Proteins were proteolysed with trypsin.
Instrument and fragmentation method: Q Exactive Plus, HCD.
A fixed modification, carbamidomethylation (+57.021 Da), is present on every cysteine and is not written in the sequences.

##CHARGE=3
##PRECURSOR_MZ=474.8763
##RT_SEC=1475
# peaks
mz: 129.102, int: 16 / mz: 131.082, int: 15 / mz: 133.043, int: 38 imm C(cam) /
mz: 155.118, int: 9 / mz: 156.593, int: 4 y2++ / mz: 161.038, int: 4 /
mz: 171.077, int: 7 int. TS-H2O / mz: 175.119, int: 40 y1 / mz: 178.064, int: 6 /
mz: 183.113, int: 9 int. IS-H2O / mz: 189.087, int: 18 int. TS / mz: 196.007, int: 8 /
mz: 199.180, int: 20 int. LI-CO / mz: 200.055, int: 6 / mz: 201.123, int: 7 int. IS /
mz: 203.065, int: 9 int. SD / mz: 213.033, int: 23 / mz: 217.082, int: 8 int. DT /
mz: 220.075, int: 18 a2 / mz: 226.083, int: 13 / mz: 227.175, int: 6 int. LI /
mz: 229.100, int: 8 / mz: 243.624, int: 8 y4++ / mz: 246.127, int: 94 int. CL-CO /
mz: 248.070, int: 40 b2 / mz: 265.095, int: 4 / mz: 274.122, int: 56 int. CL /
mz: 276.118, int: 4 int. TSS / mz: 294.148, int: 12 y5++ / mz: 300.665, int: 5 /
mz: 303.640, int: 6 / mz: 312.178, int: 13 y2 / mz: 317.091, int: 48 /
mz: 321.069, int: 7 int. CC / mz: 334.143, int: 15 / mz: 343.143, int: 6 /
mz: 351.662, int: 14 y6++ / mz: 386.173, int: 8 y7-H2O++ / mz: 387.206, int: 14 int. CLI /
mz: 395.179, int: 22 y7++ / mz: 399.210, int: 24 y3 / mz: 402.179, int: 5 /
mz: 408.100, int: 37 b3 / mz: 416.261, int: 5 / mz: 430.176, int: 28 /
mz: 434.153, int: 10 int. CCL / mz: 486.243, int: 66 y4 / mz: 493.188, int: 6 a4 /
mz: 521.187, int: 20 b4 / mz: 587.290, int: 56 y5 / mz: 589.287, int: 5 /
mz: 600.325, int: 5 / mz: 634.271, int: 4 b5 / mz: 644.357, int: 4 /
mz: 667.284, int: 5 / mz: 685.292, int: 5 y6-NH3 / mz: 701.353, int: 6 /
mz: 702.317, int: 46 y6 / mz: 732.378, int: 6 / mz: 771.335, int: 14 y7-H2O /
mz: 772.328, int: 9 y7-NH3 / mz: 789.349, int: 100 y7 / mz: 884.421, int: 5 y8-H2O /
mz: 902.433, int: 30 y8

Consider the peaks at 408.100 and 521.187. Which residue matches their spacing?
For a gap of 113.087, the match is leucine or isoleucine (L/I), with residue mass 113.084.

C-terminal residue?
Arginine (R).

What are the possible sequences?
- SCCLISDTSSHR: 99%

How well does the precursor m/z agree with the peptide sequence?
The computed m/z is 474.8749; the error is therefore +3.0 ppm.

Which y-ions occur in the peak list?
y1, y2, y3, y4, y5, y6, y7 and y8.

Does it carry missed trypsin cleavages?
No, none.